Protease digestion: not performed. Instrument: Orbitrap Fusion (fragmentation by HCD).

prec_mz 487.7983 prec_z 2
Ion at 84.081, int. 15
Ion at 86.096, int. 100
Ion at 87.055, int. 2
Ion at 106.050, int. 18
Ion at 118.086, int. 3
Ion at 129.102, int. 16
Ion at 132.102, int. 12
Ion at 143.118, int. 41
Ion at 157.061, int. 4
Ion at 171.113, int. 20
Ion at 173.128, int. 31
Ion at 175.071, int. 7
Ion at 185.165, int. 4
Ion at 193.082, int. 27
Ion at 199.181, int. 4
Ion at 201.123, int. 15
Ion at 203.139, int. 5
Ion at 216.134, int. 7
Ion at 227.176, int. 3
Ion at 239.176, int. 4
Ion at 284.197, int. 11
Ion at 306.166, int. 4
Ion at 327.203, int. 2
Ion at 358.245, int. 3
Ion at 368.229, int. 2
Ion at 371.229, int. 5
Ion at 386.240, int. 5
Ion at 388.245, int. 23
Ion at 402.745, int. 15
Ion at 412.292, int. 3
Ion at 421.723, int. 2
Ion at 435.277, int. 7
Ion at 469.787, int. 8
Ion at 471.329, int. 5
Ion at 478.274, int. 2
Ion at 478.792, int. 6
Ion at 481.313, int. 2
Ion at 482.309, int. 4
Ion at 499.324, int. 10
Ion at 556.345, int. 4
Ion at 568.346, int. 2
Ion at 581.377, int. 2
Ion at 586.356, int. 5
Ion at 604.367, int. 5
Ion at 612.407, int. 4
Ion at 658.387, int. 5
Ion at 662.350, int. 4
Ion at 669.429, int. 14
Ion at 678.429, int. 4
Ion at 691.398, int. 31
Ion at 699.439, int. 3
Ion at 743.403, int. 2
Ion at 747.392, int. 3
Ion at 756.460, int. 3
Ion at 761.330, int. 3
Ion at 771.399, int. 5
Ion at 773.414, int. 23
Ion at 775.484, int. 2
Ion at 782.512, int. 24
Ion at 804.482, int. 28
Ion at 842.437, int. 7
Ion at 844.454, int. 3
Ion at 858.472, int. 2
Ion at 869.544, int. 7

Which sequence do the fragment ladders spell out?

For precursor m/z 487.7983 and charge 2+: neutral mass 973.582 Da.

From the C-terminus, the y series, with water plus one proton (19.018) as its origin:
y1 106.050: +87.032 = S
y2 193.082: +87.032 = S
y3 306.166: +113.084 = L/I
y? 604.367: +298.201 = a gap, left open
y? 691.398: +87.031 = S
y? 804.482: +113.084 = L/I
Remaining mass between the last y ion and MH+: 170.11 = possibly A + V, or G + L/I (order not shown)

b-ion series, N-terminus onward, starting at 1.007 (a proton):
b2 171.113: +170.106 = possibly A + V, or G + L/I (order not shown)
b3 284.197: +113.084 = L/I
b4 371.229: +87.032 = S
b5 499.324: +128.095 = K
b6 556.345: +57.021 = G
b7 669.429: +113.084 = L/I
b8 782.512: +113.083 = L/I
b9 869.544: +87.032 = S
Subtracting water and the last b ion from MH+: 87.03 = S

So far the sequence reads (170.106 Da)LSKGLLSS, with masses in place of the unread parts. Each L may be isoleucine.

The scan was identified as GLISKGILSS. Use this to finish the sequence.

Gap 170.106 -> GL (170.106)
The whole peptide comes to 973.581 Da, against 973.582 measured.

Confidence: 0.99
Peaks accounted for: 84.08 is Imm-K-NH3; 86.10 is Imm-L/I; 106.05 is y(1); 143.12 is a(2); 171.11 is b(2); 173.13 is internal-IS-CO; 175.07 is y(2)-H2O; 193.08 is y(2); 199.18 is internal-LI-CO; 201.12 is internal-IS; 216.13 is internal-SK; 227.18 is internal-LI; 284.20 is b(3); 306.17 is y(3); 371.23 is b(4); 386.24 is internal-ISKG; 402.75 is y(8) 2+; 412.29 is internal-KGIL; 435.28 is b(9) 2+; 471.33 is a(5); 478.79 is precursor-H2O 2+; 481.31 is b(5)-H2O; 499.32 is b(5); 556.35 is b(6); 586.36 is y(6)-H2O; 604.37 is y(6); 669.43 is b(7); 691.40 is y(7); 782.51 is b(8); 804.48 is y(8); 869.54 is b(9)